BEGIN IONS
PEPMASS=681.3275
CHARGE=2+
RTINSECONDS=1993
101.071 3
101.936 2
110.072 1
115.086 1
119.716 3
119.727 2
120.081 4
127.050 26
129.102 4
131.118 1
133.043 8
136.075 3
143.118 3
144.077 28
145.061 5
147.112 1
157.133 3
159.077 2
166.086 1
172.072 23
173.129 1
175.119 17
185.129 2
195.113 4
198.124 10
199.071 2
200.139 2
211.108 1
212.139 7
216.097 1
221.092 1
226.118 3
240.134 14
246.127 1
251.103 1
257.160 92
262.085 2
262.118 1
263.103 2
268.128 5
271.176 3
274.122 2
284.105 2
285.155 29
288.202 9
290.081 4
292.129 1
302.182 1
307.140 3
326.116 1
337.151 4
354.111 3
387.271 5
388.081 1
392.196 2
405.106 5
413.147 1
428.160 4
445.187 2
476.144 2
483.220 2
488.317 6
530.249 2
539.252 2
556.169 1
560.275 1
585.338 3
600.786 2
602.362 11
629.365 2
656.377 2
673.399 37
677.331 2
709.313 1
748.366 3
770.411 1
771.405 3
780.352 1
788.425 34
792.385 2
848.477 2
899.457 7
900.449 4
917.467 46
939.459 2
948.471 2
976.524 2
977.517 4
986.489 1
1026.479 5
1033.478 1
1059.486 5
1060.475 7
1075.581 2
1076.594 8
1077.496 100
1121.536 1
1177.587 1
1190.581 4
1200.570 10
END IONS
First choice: [+57.0215]-NLC[+57.0215]EDANTVLR
How sure: 85%
Lower-ranked matches: none of these, probability 15%
Mods: carbamidomethylation on the N-terminus and carbamidomethylation on C3 | Chemical formula: C54H92N18O21S | Monoisotopic mass: 1360.6405 Da | Mass error: -0.0 ppm | Explained intensity: 72% | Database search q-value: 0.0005 | From protein: Uncharacterized protein (LOC102148236, A0A9L0RG39) | Position in protein: 129-139 | Stretches of unproven order: none
Annotation: 175.119 y1, 288.202 y2, 387.271 y3, 488.317 y4, 602.362 y5, 673.399 y6, 788.425 y7, 917.467 y8, 1077.496 y9, 539.252 y9^2, 1190.581 y10, 172.072 b1, 285.155 b2, 445.187 b3, 271.176 y2-17, 585.338 y5-17, 656.377 y6-17, 770.411 y7-18, 771.405 y7-17, 899.457 y8-18, 900.449 y8-17, 1059.486 y9-18, 1060.475 y9-17, 530.249 y9-18^2, 268.128 b2-17, 428.160 b3-17, 144.077 a1, 257.160 a2, 216.097 int. NT, 246.127 int. LC[+57.0215]-28, 262.085 int. C[+57.0215]E-28, 274.122 int. LC[+57.0215], 290.081 int. C[+57.0215]E, 405.106 int. C[+57.0215]ED, 476.144 int. C[+57.0215]EDA, 133.043 immonium C(cam)

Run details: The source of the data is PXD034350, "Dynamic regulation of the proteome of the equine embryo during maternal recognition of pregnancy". Sample organism: Equus caballus. The study examines how the proteome and transcriptome of the equine embryo change during maternal recognition of pregnancy. Embryos were collected by uterine flushing from mares on days 10 to 13 after ovulation, and proteins were compared mainly between small (≤5 mm) and large (≥7 mm) embryos. Conditions of this sample: material: embryo (conceptus). Digest: trypsin. Spectra were recorded on Q Exactive HF using HCD fragmentation.